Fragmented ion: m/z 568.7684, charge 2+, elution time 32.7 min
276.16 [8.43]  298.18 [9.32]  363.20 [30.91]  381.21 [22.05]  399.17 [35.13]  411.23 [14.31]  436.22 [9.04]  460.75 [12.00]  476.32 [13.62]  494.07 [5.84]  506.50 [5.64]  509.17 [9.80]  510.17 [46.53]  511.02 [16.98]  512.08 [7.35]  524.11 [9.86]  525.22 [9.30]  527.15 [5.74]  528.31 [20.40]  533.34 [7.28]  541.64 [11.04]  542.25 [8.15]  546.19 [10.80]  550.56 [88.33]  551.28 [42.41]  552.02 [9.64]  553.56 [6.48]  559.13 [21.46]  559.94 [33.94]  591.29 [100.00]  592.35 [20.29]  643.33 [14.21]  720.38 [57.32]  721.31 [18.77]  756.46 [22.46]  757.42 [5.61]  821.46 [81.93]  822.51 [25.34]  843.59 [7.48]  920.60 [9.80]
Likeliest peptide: ESVTEDLSEK (secure, 99%)
Modified residues: none | Calculated monoisotopic mass: 1135.5245 Da | Mass error: -1.9 ppm | Matched intensity: 62% | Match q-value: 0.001 | Organism: Butyrivibrio fibrisolvens
Peak annotations: 276.16 y2+, 363.20 y3+, 476.32 y4+, 591.29 y5+, 720.38 y6+, 821.46 y7+, 411.23 y7++, 920.60 y8+, 460.75 y8++, 546.19 b5+, 298.18 b3-H2O+, 399.17 b4-H2O+, 528.31 b5-H2O+, 643.33 b6-H2O+, 756.46 b7-H2O+, 843.59 b8-H2O+, 559.94 precursor-H2O++, 592.35 y5+ M+1, 721.31 y6+ M+1, 757.42 b7-H2O+ M+1, 822.51 y7+ M+1

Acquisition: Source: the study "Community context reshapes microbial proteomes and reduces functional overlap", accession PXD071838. Seven gut bacterial species were grown in YCFA medium with wheat straw fiber or fructose as single cultures, pairwise cultures and four-member consortia to test how community partners reshape each species' proteome. Cell pellets and culture supernatants were profiled by GeLC-MS/MS or fractionated shotgun proteomics. Enzyme: trypsin. The fragmentation method was CID. Expect fragment mass errors of up to 0.5 m/z.